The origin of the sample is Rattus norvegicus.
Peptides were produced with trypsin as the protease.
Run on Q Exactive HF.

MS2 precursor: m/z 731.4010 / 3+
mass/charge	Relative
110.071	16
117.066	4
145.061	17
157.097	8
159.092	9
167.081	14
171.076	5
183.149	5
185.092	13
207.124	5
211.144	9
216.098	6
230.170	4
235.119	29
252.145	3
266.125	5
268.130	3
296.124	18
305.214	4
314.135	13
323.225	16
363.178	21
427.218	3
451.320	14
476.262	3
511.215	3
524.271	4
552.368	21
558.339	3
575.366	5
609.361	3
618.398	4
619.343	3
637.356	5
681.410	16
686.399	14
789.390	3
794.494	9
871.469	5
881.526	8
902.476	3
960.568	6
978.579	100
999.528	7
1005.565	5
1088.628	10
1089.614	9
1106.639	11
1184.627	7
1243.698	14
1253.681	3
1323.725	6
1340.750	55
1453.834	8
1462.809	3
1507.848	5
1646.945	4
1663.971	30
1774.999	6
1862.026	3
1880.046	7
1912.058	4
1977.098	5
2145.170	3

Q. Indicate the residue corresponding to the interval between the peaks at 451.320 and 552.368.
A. The gap equals 101.048 and corresponds to threonine (T), which has a residue mass of 101.048.

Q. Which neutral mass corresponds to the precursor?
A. 2191.181 Da, i.e. (m/z − 1.00728) × 3.

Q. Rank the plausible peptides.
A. SGAPSEPLLPHQPSLETK(tmtpro)
Conf.: very strong

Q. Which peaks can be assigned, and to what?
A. immonium H 110.071; a2 117.066; b2 145.061; int PS-CO 157.097; int PS-H2O 167.081; int PL-CO 183.149; int PS 185.092; int PH-CO 207.124; int PL 211.144; b3 216.098; int PH 235.119; int HQ 266.125; int PSE-H2O 296.124; tag ion 305.214; int PSE 314.135; int PHQ 363.178; int SEPL 427.218; y1 451.320; int LPHQ 476.262; b6-H2O 511.215; int PSEPL 524.271; y2 552.368; int PLLPH 558.339; int PSEPLL 637.356; y3 681.410; int PLLPHQ 686.399; y4 794.494; y5 881.526; y6-H2O 960.568; y6 978.579; y7-H2O 1088.628; y7-NH3 1089.614; y7 1106.639; y8 1243.698; y9-NH3 1323.725; y9 1340.750; y10 1453.834; y12-NH3 1646.945; y12 1663.971; y13-H2O 1774.999; y14-H2O 1862.026; y14 1880.046; y15 1977.098

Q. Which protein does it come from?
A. Band 3 anion transport protein (Slc4a1, P23562), residues 195 to 212 (other genes whose proteins hold it: 1).

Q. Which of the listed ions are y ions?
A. y1, y2, y3, y4, y5, y6, y7, y8, y9, y10, y12, y14 and y15.